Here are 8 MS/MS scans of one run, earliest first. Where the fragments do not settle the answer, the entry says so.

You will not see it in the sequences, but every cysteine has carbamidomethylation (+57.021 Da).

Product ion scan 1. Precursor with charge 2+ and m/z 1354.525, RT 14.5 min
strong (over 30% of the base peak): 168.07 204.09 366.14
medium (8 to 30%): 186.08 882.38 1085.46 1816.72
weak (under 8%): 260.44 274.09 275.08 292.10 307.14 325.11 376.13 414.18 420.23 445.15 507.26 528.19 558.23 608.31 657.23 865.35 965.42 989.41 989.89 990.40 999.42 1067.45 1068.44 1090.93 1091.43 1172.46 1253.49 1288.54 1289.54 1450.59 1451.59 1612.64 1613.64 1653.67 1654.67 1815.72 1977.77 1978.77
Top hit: CNTSLCK with an N-glycan of about 1826 Da, composition not settled
Match probability: 0.90
Identified fragments: 307.14 y2, 420.23 y3, 507.26 y4, 608.31 y5, 275.08 b2, 376.13 b3, 445.15 b4-H2O, 558.23 b5-H2O, 168.07 oxonium HexNAc-2H2O, 186.08 oxonium HexNAc-H2O, 204.09 oxonium HexNAc, 366.14 oxonium HexHexNAc, 528.19 oxonium Hex2HexNAc, 882.38 Y0, 1085.46 Y1, 1288.54 Y2, 1450.59 Y3, 1612.64 Y4, 1289.54 Y2 isotope, 1451.59 Y3 isotope, 1613.64 Y4 isotope

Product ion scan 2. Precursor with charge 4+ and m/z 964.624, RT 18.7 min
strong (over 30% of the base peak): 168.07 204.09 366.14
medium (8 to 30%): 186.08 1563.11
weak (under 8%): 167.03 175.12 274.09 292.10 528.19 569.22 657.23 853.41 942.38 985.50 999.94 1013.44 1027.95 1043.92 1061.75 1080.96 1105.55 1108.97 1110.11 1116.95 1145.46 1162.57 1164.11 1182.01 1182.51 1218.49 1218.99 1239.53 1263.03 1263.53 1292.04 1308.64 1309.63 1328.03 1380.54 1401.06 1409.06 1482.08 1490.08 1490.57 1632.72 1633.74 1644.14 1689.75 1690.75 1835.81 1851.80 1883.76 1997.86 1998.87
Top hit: GPNCSEPECPGNCHLR with an N-glycan of about 1972 Da, composition not settled
Match probability: 0.90
Identified fragments: 175.12 y1, 853.41 y7, 1013.44 y8, 1239.53 y10, 168.07 oxonium HexNAc-2H2O, 186.08 oxonium HexNAc-H2O, 204.09 oxonium HexNAc, 366.14 oxonium HexHexNAc, 528.19 oxonium Hex2HexNAc, 942.38 Y0++, 1043.92 Y1++, 1116.95 Y1+Fuc++, 1145.46 Y2++, 1218.49 Y2+Fuc++, 1883.76 Y0, 1218.99 Y2+Fuc++ isotope

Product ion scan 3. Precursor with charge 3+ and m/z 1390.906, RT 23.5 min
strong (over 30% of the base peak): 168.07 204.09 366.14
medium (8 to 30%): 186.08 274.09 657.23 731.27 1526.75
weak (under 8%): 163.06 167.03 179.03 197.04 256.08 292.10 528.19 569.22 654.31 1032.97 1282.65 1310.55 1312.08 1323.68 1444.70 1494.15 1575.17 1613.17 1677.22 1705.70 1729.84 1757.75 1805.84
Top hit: no confident match

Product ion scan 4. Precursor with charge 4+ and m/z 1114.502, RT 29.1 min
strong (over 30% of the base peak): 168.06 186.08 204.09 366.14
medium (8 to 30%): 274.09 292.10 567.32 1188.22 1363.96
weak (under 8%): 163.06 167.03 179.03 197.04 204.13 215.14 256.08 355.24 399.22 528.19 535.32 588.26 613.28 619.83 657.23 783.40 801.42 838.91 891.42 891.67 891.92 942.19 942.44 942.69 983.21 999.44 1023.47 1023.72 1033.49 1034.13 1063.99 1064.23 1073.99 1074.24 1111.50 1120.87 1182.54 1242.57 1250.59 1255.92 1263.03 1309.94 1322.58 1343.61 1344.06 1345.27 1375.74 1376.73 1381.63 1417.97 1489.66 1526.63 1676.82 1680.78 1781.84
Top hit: VVRPDSELGERPPEDNQSFQYDHEAFLGK plus an N-glycan near 1095 Da; its composition is open
Match probability: 0.90
Identified fragments: 204.13 y2, 535.32 y5, 801.42 y7, 355.24 b3, 567.32 b5, 783.40 b7, 619.83 b11++, 1676.82 b15, 838.91 b15++, 168.06 oxonium HexNAc-2H2O, 186.08 oxonium HexNAc-H2O, 204.09 oxonium HexNAc, 366.14 oxonium HexHexNAc, 528.19 oxonium Hex2HexNAc, 891.42 Y1++++, 942.19 Y2++++, 1188.22 Y1+++, 1255.92 Y2+++, 1309.94 Y3+++, 1363.96 Y4+++, 1417.97 Y5+++, 1781.84 Y1++, 891.67 Y1++++ isotope, 891.92 Y1++++ 2nd isotope, 942.44 Y2++++ isotope, 942.69 Y2++++ 2nd isotope

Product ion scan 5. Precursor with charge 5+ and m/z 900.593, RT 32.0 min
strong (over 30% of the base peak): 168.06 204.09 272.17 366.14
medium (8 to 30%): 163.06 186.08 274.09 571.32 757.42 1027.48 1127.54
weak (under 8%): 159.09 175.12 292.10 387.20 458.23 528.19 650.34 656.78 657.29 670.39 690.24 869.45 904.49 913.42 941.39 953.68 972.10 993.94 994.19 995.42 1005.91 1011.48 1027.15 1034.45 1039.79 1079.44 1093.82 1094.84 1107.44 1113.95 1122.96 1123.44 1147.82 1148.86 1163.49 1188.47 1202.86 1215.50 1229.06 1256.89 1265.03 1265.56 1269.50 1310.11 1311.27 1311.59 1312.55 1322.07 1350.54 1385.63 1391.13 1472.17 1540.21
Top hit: no peptide assigned

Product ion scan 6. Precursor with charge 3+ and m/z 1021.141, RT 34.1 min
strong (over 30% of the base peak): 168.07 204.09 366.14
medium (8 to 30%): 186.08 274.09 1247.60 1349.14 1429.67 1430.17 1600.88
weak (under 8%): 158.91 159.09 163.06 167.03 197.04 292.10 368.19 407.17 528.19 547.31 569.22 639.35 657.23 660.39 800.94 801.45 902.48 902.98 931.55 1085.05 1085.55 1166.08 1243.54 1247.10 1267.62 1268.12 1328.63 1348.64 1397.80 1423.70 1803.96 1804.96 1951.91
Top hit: VPGNVTAVLGETLK with an N-glycan of about 1664 Da, composition not settled
Match probability: 0.90
Identified fragments: 547.31 y5, 660.39 y6, 931.55 y9, 368.19 b4, 639.35 b7, 168.07 oxonium HexNAc-2H2O, 186.08 oxonium HexNAc-H2O, 204.09 oxonium HexNAc, 366.14 oxonium HexHexNAc, 528.19 oxonium Hex2HexNAc, 800.94 Y1++, 902.48 Y2++, 1397.80 Y0, 1600.88 Y1, 1803.96 Y2, 801.45 Y1++ isotope, 902.98 Y2++ isotope, 1804.96 Y2 isotope

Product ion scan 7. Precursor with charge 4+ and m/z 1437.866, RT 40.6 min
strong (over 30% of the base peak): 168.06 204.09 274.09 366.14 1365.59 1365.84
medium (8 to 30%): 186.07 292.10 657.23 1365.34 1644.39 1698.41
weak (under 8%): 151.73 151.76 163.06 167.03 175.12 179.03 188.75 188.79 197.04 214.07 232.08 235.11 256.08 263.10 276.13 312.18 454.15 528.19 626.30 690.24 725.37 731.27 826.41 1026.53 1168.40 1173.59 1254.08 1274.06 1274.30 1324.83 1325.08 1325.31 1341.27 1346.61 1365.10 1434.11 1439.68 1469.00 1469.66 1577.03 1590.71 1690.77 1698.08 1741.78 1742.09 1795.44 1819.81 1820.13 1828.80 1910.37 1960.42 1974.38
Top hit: no reliable match

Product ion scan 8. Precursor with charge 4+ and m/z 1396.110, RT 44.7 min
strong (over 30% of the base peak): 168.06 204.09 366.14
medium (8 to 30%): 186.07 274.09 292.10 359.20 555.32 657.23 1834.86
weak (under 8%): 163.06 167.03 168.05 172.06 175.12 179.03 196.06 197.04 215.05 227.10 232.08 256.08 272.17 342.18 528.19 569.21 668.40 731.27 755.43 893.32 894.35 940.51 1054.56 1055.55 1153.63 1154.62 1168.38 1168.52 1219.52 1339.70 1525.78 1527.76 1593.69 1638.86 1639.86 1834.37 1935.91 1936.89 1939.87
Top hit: DAVAFTCEPEVQN[Glycan:HexNAc5Hex5NeuAc1]TTYLWWVNGQSLPVSPR
Match probability: 0.90
Modifications: an N-glycan of composition HexNAc5Hex5NeuAc1 on N13
Intensity explained: 90%
Identified fragments: 175.12 y1, 272.17 y2, 359.20 y3, 555.32 y5, 668.40 y6, 755.43 y7, 940.51 y9, 1054.56 y10, 1153.63 y11, 1339.70 y12, 1525.78 y13, 1638.86 y14, 894.35 b8, 1219.52 b11, 1939.87 b17, 342.18 y3-NH3, 168.06 oxonium HexNAc-2H2O, 186.07 oxonium HexNAc-H2O, 204.09 oxonium HexNAc, 274.09 oxonium NeuAc-H2O, 292.10 oxonium NeuAc, 366.14 oxonium HexHexNAc, 528.19 oxonium Hex2HexNAc, 657.23 oxonium HexHexNAcNeuAc, 1834.37 Y1++, 1935.91 Y2++, 227.10 internal-EP, 1639.86 y14 isotope, 1834.86 Y1++ isotope

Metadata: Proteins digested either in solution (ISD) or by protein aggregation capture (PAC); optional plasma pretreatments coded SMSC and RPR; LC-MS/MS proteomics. The enzyme used for digestion was trypsin. Precursor fragmentation: HCD.